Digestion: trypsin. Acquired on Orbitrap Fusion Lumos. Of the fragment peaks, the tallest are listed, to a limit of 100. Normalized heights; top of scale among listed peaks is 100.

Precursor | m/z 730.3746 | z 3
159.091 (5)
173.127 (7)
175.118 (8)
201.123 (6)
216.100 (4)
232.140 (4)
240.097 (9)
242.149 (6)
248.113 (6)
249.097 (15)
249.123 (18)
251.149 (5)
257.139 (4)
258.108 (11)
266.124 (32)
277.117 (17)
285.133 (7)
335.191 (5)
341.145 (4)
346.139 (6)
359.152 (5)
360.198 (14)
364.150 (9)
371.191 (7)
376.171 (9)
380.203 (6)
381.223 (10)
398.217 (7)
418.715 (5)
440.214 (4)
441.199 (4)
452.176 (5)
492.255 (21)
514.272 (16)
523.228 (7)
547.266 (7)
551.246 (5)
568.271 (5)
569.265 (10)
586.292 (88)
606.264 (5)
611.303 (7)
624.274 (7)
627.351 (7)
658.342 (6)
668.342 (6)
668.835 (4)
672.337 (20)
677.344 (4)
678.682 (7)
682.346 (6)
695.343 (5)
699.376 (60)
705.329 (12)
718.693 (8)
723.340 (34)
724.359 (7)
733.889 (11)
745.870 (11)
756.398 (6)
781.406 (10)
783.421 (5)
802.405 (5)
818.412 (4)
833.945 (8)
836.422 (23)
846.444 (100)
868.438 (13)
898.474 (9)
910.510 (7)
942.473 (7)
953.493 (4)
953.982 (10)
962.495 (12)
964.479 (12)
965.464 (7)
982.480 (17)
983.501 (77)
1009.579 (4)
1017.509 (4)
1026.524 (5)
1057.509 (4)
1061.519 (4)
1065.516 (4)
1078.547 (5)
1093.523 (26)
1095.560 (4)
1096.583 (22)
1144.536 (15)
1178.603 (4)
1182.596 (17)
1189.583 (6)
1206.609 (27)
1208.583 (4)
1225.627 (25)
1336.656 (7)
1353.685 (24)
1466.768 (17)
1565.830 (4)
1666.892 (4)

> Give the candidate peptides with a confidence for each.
{"HQQETVIQELHFLPEQGR": 0.99}

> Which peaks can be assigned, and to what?
173.127 = internal TV-CO; 175.118 = y1; 201.123 = internal TV; 232.140 = y2; 240.097 = internal QE-H2O; 242.149 = internal IQ; 248.113 = b2-H2O; 249.097 = b2-NH3; 251.149 = internal LH; 258.108 = internal QE; 266.124 = b2; 285.133 = y5-NH3^2+; 341.145 = internal QET-H2O; 359.152 = internal QET; 360.198 = y3; 371.191 = internal IQE; 376.171 = b3-H2O; 398.217 = internal LHF; 418.715 = b7^2+; 492.255 = y8^2+; 523.228 = b4; 547.266 = b9^2+; 569.265 = y5-NH3; 586.292 = y5; 606.264 = b5-H2O; 624.274 = b5; 668.342 = y11-H2O^2+; 668.835 = y11-NH3^2+; 672.337 = b11^2+; 677.344 = y11^2+; 682.346 = y6-NH3; 695.343 = a6; 699.376 = y6; 705.329 = b6-H2O; 723.340 = b6; 733.889 = y12^2+; 745.870 = b12^2+; 783.421 = y13^2+; 802.405 = b13^2+; 818.412 = b7-H2O; 833.945 = y14^2+; 836.422 = b7; 846.444 = y7; 898.474 = y15^2+; 953.493 = y16-H2O^2+; 953.982 = y16-NH3^2+; 962.495 = y16^2+; 964.479 = b8; 983.501 = y8; 1026.524 = y17^2+; 1093.523 = b9; 1096.583 = y9; 1189.583 = b10-NH3; 1206.609 = b10; 1225.627 = y10; 1336.656 = y11-NH3; 1353.685 = y11; 1466.768 = y12; 1565.830 = y13; 1666.892 = y14

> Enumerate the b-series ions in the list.
b2, b4, b5, b6, b7, b8, b9, b10, b11, b12 and b13.